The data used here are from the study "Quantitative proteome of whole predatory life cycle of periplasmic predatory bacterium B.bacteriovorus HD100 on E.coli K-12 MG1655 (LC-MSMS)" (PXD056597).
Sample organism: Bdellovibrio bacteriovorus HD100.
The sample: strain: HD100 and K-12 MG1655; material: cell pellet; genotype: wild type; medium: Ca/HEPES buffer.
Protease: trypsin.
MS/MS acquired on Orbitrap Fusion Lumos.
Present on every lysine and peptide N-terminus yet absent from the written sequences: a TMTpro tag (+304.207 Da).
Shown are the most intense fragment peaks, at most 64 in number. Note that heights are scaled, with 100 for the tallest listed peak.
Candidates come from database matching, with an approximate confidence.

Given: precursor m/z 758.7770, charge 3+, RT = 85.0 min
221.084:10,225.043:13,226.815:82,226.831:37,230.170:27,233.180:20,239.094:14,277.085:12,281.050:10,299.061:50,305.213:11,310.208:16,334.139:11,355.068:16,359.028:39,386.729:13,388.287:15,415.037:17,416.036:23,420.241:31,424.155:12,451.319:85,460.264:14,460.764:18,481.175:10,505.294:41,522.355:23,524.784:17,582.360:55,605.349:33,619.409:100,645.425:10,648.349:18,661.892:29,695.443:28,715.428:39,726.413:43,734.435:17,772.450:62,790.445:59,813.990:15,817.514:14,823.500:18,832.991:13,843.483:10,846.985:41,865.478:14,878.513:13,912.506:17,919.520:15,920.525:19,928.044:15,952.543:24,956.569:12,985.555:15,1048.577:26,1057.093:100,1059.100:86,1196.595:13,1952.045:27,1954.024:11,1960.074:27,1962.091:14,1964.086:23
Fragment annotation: y1 +K = 451.319, y2 +M = 582.360, y3 +L = 695.443, y4 +Q = 823.500, y5 +E = 952.543, y8^2+ +KEL = 813.990, y9^2+ +E = 878.513, y10^2+ +V = 928.044, b1 +D = 420.241, b3 +VE = 648.349, b5^2+ +KE = 605.349, b6^2+ +L = 661.892, b7^2+ +E = 726.413, b8^2+ +Q = 790.445, b9^2+ +L = 846.985, b10^2+ +M = 912.506, intact tag = 305.213
Call: DVEKELEQLMK
Certainty: 99%
Monoisotopic mass: 2273.3123 Da
Precursor error: -1.4 ppm
From protein: Type II secretion system protein J (Bd1588, Q6MMN8)
Protein positions: 71-81
Precursor neutral mass: 2273.309 Da
Order not fixed by the main ion series: K4-E5